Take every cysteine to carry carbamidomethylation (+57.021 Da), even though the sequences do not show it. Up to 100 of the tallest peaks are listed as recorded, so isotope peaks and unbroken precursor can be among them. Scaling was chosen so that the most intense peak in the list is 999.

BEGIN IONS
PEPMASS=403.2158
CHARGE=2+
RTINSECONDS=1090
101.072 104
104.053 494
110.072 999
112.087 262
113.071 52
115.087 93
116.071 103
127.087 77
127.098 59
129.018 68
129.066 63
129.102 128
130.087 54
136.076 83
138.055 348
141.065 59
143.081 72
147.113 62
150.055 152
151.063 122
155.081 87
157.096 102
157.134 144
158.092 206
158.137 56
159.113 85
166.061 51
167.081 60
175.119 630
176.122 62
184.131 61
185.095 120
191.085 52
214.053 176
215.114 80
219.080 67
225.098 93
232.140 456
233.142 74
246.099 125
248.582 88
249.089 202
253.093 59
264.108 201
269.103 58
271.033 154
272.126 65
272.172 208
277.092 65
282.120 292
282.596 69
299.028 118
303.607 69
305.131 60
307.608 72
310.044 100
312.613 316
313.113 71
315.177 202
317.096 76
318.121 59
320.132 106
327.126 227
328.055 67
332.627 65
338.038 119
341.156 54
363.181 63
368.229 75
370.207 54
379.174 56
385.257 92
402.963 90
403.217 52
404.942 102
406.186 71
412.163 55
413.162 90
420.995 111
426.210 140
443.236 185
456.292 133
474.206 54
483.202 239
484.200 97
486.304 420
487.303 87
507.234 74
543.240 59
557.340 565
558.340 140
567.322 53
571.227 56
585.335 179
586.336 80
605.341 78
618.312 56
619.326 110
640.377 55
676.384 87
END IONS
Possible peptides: {"TM(ox)APLTR": "probable, 90%"}
Calculated monoisotopic mass: 804.4164 Da
Explained intensity: 24%
Neutral mass: 804.417 Da
Residues whose order the peaks leave open: T1-M2, P4-T6
Assignments:
104.053: imm(M)
112.087: imm(R-17)
158.092: y1-17
175.119: y1
176.122: y1 M+1
249.089: b2
403.217: parent^2
486.304: y4
487.303: y4 M+1
557.340: y5
558.340: y5 M+1
640.377: y6-64

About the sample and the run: Cleaved with trypsin. Instrument and fragmentation method: Q Exactive HF, HCD.